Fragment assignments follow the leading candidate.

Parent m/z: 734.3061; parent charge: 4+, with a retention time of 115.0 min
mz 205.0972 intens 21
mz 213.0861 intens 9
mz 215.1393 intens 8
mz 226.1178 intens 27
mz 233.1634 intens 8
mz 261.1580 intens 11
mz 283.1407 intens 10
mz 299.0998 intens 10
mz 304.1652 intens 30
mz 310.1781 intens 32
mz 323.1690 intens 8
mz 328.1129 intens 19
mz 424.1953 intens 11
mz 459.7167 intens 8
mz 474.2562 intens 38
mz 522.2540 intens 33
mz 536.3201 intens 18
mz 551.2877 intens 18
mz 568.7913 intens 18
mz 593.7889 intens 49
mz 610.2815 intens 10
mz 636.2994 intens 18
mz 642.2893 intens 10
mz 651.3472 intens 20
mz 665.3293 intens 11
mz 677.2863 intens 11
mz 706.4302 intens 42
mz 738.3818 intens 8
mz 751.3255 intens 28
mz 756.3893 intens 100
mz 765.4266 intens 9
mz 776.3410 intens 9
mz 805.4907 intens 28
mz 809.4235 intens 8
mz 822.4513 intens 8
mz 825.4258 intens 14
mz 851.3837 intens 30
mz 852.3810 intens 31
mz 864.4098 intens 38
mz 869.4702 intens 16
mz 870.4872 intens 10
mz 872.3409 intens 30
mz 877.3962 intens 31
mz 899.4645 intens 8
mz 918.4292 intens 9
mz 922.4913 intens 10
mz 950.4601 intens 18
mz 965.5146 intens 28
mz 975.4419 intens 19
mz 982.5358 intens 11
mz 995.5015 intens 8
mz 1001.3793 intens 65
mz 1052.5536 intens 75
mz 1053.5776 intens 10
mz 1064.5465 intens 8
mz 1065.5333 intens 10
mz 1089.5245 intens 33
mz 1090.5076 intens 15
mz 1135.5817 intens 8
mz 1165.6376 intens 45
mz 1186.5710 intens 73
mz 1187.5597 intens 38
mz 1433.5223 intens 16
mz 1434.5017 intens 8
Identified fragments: 310.18 (y2+), 522.25 (y4+), 636.30 (y5+), 751.33 (y6+), 864.41 (y7+), 1089.52 (y9+), 1186.57 (y10+), 593.79 (y10++), 642.29 (b5+), 872.34 (b7+), 1001.38 (b8+), 1433.52 (b12+), 424.20 (y7-NH3++), 975.44 (y8-NH3+), 323.17 (b3-H2O+), 328.11 (int PDD), 665.33 (int PPQIDN)
Proposed peptide: KPDDWDDEMDGEWEPPQIDNPDYK
Confidence: 90%
Modified residues: none | Molecular formula: C128H176N30O48S | Mass error: -0.7 ppm | Bond coverage: 11 of 23 | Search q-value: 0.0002 | Taxon: Mytilus edulis | Order taken from the database: K1-W5, M9-E12, W13-E14, P16-Q17, P21-D22, Y23-K24
Likely also present: HATIIDIGENAIVPDDFTEK/3 at m/z 733.37, with 536.32 (b5+), 651.35 (b6+), 851.38 (y7+), 1135.58 (b11+)

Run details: Derived from Mytilus edulis. Recorded for this sample: material: digestive gland mitochondria; extract: phosphoprotein enrichment; treatment: hypoxia-reoxygenation (10 min anoxia, 15 min reoxygenation). Digestion protease: trypsin. What were the spectra measured on? Q Exactive.